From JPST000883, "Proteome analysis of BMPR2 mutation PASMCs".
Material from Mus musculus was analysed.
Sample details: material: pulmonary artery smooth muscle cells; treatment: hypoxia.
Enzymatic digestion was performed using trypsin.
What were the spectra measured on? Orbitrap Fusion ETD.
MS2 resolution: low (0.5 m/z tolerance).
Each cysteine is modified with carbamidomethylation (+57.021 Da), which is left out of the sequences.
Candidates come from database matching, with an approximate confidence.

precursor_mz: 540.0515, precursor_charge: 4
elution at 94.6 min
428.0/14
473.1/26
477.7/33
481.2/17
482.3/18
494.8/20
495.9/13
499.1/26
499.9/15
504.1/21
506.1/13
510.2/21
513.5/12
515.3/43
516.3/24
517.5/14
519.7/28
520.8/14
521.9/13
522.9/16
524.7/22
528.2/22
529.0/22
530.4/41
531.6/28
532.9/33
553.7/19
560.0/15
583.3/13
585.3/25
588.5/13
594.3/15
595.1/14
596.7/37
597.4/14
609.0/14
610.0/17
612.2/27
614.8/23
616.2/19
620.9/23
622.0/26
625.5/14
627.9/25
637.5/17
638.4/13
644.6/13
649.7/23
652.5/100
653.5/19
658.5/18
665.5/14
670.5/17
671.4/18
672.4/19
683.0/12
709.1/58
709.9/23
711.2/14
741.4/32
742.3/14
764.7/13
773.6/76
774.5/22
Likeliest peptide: NGLTLIELWEGLTVDDIKK 90%
Calculated monoisotopic mass: 2156.1729 Da
Mass error: +1.9 ppm
Bonds covered: 5 of 18
From protein: Succinyl-CoA:3-ketoacid coenzyme A transferase 1, mitochondrial (Oxct1, Q9D0K2)
Precursor neutral mass: 2156.177 Da
Fragment annotation:
- y9²⁺, 494.8
- b5, 499.1
- b6, 612.2
- y11²⁺, 652.5
- y12²⁺, 709.1
- b7, 741.4
- b7 M+1, 742.3
- y13²⁺, 773.6